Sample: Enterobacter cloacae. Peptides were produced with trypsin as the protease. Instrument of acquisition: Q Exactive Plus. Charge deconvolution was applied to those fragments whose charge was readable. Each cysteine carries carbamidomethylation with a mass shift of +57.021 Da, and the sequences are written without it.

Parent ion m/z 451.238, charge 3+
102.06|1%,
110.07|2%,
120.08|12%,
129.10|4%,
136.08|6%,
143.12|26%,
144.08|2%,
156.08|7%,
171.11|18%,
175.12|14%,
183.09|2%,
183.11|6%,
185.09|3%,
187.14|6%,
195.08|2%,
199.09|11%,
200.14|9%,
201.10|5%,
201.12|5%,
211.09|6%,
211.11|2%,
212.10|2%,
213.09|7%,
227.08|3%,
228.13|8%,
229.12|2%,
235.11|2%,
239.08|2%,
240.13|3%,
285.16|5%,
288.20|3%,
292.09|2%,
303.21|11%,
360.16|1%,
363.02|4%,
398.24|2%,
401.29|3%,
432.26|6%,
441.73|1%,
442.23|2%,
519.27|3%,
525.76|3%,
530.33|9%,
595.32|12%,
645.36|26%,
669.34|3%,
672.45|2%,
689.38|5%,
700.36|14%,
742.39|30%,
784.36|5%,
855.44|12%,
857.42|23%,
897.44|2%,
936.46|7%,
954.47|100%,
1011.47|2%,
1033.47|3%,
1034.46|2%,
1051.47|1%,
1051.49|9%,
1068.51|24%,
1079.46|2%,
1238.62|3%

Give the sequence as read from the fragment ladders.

Given a precursor m/z of 451.238 and a charge of 3+, the neutral mass equals 1350.692 Da.

y series | from C-terminus | start H2O + H+ (19.018):
y1 175.12: +156.10 = R
y2 303.21: +128.09 = K
y3 432.26: +129.05 = E
y4 595.32: +163.06 = Y
y5 742.39: +147.07 = F
y6 857.42: +115.03 = D
y7 954.47: +97.05 = P
y8 1068.51: +114.04 = N
y10 1238.62: +170.11 = a gap that could be A + V, or G + L/I
Last y -> MH+ (whole peptide): 113.08 = L/I

For the b series, read from the N-terminus and start from a proton (1.007):
b2 171.11: +170.10 = a gap that could be A + V, or G + L/I
b4 398.24: +227.13 = a gap that could be A + R, or L/I + N, or Q + V

Given the precursor mass, the b ion at 171.11 and the y ion at 1238.62 break bonds that are 57.02 apart: G
Given the precursor mass, the b ion at 171.11 and the y ion at 1068.51 break bonds that are 113.09 apart: L/I

The peptide that matches is LGINPDFYEKR, with a calculated mass of 1350.693 Da. These steps cannot tell L from I.

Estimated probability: 0.99
Annotated peaks: immonium E at 102.06, immonium F at 120.08, immonium Y at 136.08, a2 at 143.12, b2 at 171.11, y1 at 175.12, internal PD-CO at 185.09, internal IN-CO at 200.14, internal NP at 212.10, internal PD at 213.09, internal IN at 228.13, internal GIN at 285.16, y2 at 303.21, internal PDF at 360.16, b4 at 398.24, y3 at 432.26, y8-H2O^2+ at 525.76, y4 at 595.32, y5 at 742.39, y6 at 857.42, y7-H2O at 936.46, y7 at 954.47, y8-NH3 at 1051.49, y8 at 1068.51, y10 at 1238.62